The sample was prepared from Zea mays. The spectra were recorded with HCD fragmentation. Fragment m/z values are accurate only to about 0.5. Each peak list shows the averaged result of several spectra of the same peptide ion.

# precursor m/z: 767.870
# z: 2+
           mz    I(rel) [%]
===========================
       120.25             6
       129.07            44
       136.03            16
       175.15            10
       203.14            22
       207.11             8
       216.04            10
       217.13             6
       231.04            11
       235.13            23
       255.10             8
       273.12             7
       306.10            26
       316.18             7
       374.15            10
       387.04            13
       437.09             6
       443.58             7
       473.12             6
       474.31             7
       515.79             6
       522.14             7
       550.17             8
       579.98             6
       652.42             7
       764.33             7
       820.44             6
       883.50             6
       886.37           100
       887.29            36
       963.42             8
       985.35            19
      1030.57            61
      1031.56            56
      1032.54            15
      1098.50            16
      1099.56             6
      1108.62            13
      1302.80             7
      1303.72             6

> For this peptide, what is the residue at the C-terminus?
Arginine, symbol R.

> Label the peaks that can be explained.
175.15 = y1, 652.42 = y5, 886.37 = y7, 443.58 = y7 2+, 985.35 = y8, 1098.50 = y9, 235.13 = b2, 437.09 = b4, 550.17 = b5, 883.50 = b8, 207.11 = a2, 522.14 = a5, 306.10 = y2 or b3, 887.29 = y7 isotope, 1099.56 = y9 isotope

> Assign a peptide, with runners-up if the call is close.
YAAMLVPHQMSMR (99%)